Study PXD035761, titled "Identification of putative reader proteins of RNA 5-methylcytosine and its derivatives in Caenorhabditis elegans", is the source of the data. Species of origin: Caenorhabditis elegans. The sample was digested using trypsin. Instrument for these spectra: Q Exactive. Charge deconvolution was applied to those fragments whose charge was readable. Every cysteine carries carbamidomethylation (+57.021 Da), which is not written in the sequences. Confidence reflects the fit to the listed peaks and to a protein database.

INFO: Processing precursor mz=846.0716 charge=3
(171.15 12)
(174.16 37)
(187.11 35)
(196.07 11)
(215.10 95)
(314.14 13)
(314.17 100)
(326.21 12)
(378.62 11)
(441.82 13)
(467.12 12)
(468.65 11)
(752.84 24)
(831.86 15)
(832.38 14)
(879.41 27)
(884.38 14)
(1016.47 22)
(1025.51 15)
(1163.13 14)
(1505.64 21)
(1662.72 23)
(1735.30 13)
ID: DVVVGQYIASPEFDHPEASQGYK
Est. probability: 90%
Modifications: none
Calculated mass: 2535.1918 Da
Precursor mass error: +0.5 ppm
Backbone bonds with an ion: 6 of 22
Source protein: Glucose-6-phosphate 1-dehydrogenase (gspd-1, Q27464)
Protein's organism: Caenorhabditis elegans
Interpreted peaks:
a2: 187.11
b2: 215.10
b3: 314.17
y13++: 752.84
y15++: 831.86
y8: 879.41
y9: 1016.47
y15: 1662.72